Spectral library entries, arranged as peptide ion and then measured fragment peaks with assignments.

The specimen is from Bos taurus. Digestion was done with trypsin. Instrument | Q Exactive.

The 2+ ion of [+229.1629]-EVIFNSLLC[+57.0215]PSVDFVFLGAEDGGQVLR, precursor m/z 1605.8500
108.117 = 0.026, 119.216 = 0.029, 138.055 = 0.172,
144.065 = 0.030, 147.246 = 0.031, 158.092 = 0.069 "y1-NH3",
168.066 = 0.104, 175.119 = 0.326 "y1", 176.159 = 0.036,
186.076 = 0.093, 204.087 = 0.143, 221.217 = 0.028,
230.170 = 0.251 "intact tag", 243.108 = 0.058 "int GGQ", 248.181 = 0.053,
274.092 = 0.044, 331.219 = 0.151 "a1", 359.213 = 0.560 "b1",
366.140 = 0.050, 387.271 = 0.051 "y3", 395.978 = 0.032,
399.187 = 0.051 "int PSVD", 430.286 = 0.200 "a2", 455.266 = 0.037,
457.286 = 0.051, 458.281 = 0.675 "b2", 515.329 = 0.044 "y4",
543.369 = 0.116 "a3", 559.216 = 0.040, 571.364 = 0.624 "b3",
629.373 = 1.000 "y6", 690.438 = 0.056 "a4", 718.433 = 0.310 "b4",
744.395 = 0.139 "y7", 761.467 = 0.033, 787.449 = 0.038,
791.735 = 0.034, 832.473 = 0.222 "b5", 833.467 = 0.285,
837.217 = 0.033, 857.517 = 0.040, 891.511 = 0.050 "a6",
901.496 = 0.104 "b6-H2O", 902.487 = 0.060 "b6-NH3", 919.510 = 0.322 "b6",
944.486 = 0.062 "y9", 945.507 = 0.040, 1001.500 = 0.178 "y10",
1004.587 = 0.074, 1005.614 = 0.047, 1014.573 = 0.091 "b7-H2O",
1032.594 = 0.244 "b7", 1033.585 = 0.142, 1114.582 = 0.085 "y11",
1145.682 = 0.230 "b8", 1164.007 = 0.052, 1194.735 = 0.045,
1199.120 = 0.050, 1261.660 = 0.149 "y12", 1262.645 = 0.090,
1277.706 = 0.046 "a9", 1302.601 = 0.055, 1304.617 = 0.048,
1305.692 = 0.172 "b9", 1360.710 = 0.071 "y13", 1384.616 = 0.062,
1488.348 = 0.055, 1507.790 = 0.348 "y14", 1509.760 = 0.068,
1530.489 = 0.057, 1597.308 = 0.112 "p-NH3^2", 1622.797 = 0.061 "y15",
1765.820 = 0.047, 1905.978 = 0.275 "y18", 1907.007 = 0.232,
1907.942 = 0.101, 2065.945 = 0.064, 2066.968 = 0.102,
2099.611 = 0.048, 2179.016 = 0.048, 2375.656 = 0.041
Probability correct: 90%